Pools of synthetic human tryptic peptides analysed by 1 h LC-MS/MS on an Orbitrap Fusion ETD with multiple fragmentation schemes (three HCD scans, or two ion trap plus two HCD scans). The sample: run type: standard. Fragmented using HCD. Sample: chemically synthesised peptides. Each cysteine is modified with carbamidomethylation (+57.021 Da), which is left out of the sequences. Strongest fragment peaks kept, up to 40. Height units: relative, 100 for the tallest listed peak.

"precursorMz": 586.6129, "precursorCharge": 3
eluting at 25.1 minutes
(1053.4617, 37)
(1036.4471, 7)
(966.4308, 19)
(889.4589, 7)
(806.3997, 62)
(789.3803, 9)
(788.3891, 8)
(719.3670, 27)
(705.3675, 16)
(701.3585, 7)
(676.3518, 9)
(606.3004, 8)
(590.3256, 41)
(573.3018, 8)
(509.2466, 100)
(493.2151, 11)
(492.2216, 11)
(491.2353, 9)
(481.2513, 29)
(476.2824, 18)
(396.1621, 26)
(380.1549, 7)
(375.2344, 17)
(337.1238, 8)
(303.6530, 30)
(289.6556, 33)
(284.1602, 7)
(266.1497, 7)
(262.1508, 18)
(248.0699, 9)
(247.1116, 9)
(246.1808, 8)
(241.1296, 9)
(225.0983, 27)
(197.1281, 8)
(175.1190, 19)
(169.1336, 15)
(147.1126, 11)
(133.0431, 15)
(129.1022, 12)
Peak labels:
175.1190 → y1 +R
262.1508 → y2 +S
375.2344 → y3 +L
476.2824 → y4 +T
590.3256 → y5 +N
719.3670 → y6 +E
806.3997 → y7 +S
966.4308 → y8 +C
1053.4617 → y9 +S
225.0983 → b2 +SH
396.1621 → b4 +NG
509.2466 → b5 +L
606.3004 → b6 +P
303.6530 → b6++
705.3675 → b7 +V
573.3018 → y5-NH3
701.3585 → y6-H2O
788.3891 → y7-H2O
789.3803 → y7-NH3
491.2353 → b5-H2O
492.2216 → b5-NH3
481.2513 → a5
169.1336 → internal PV-CO
197.1281 → internal PV
248.0699 → internal SC
266.1497 → internal PVS-H2O
284.1602 → internal PVS
133.0431 → imm C(cam)
Peptide: SHNGLPVSCSENTLSR
Confidence: 0.99
Other contenders: nothing close
Chemical formula: C70H116N24O27S; Share of listed intensity explained: 82%; Precursor neutral mass: 1756.817 Da